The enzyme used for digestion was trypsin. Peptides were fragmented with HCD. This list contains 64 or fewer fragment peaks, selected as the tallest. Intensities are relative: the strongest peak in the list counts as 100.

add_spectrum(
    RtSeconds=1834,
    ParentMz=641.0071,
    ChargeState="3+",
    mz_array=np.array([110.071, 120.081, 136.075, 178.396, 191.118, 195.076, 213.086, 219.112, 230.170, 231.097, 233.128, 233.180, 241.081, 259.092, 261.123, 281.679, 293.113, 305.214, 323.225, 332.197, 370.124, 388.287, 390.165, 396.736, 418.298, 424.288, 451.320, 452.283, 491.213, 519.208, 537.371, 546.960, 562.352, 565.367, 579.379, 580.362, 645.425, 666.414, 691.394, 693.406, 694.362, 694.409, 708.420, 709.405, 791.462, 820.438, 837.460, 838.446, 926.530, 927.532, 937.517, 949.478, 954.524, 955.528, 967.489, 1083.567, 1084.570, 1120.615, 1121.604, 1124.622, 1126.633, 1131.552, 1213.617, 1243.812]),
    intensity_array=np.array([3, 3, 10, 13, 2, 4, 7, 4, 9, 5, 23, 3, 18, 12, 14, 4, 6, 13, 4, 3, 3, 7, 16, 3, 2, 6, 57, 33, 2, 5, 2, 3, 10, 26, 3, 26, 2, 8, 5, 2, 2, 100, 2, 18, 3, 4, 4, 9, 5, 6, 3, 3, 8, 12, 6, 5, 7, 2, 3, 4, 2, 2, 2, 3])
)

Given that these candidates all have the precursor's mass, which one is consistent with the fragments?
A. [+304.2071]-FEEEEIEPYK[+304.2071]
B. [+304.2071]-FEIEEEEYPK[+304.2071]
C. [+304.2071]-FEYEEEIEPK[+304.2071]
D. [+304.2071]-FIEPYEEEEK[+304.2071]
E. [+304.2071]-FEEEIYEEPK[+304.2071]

D

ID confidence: 99%
Annotated peaks: 120.081 is F immonium, 136.075 is Y immonium, 231.097 is EE-CO internal, 233.128 is PY-CO internal, 241.081 is EE-H2O internal, 259.092 is EE internal, 261.123 is PY internal, 281.679 is y(2)-H2O++, 293.113 is YE internal, 305.214 is whole tag, 390.165 is EPY internal, 424.288 is a(1)+, 451.320 is y(1)+, 452.283 is b(1)+, 519.208 is EPYE internal, 537.371 is a(2)+, 562.352 is y(2)-H2O+, 565.367 is b(2)+, 580.362 is y(2)+, 666.414 is a(3)+, 691.394 is y(3)-H2O+, 694.409 is b(3)+, 709.405 is y(3)+, 791.462 is b(4)+, 820.438 is y(4)-H2O+, 838.446 is y(4)+, 926.530 is a(5)+, 927.532 is a(5)+ isotope, 949.478 is y(5)-H2O+, 954.524 is b(5)+, 967.489 is y(5)+, 1083.567 is b(6)+